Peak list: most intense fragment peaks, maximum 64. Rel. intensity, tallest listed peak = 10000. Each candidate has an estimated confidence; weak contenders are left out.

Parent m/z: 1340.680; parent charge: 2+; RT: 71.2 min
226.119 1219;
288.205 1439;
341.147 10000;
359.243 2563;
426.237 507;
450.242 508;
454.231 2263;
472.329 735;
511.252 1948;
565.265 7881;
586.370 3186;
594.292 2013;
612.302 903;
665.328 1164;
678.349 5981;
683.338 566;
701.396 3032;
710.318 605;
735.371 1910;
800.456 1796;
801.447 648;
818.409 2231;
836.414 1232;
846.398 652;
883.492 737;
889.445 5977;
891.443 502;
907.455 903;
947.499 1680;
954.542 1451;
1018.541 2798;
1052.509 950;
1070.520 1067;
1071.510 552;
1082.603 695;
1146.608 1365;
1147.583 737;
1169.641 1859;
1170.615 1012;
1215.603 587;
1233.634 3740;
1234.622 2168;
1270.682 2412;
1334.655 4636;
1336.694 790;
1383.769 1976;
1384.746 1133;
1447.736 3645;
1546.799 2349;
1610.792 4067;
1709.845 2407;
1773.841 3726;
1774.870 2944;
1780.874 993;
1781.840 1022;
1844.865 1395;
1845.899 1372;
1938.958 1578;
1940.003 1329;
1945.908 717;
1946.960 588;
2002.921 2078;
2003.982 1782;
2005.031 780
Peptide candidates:
1. [Gln->pyro-Glu]-QLPQDLGTAYYLTSQAM[Oxidation]VDNLALR 99%
Calculated mass: 2679.3214 Da
Share of listed intensity explained: 62%
Bonds covered: 17 of 23
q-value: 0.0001
Source protein: Enoyl-CoA hydratase domain-containing protein 3, mitochondrial (ECHDC3, Q96DC8)
Location: 258-281
What each peak is:
288.21,y2
359.24,y3
472.33,y4
586.37,y5
701.40,y6
800.46,y7
947.50,y8
1018.54,y9
1146.61,y10
1233.63,y11
450.24,b4
565.27,b5
678.35,b6
735.37,b7
836.41,b8
907.46,b9
1070.52,b10
1447.74,b13
954.54,y9-CH4SO
1082.60,y10-CH4SO
1169.64,y11-CH4SO
1270.68,y12-CH4SO
1383.77,y13-CH4SO
818.41,b8-H2O
889.45,b9-H2O
1052.51,b10-H2O
226.12,int PQ
341.15,int PQD
454.23,int LPQD
511.25,int PQDLG
612.30,int PQDLGT

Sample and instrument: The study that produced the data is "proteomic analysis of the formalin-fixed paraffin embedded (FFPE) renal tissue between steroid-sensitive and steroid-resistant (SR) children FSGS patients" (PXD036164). The material is from Homo sapiens. Conditions of this sample: material: kidney biopsy, formalin-fixed paraffin-embedded; clinical group: focal segmental glomerulosclerosis (children). Proteins were digested with trypsin. Precursors were fragmented using HCD; instrument: Q Exactive HF.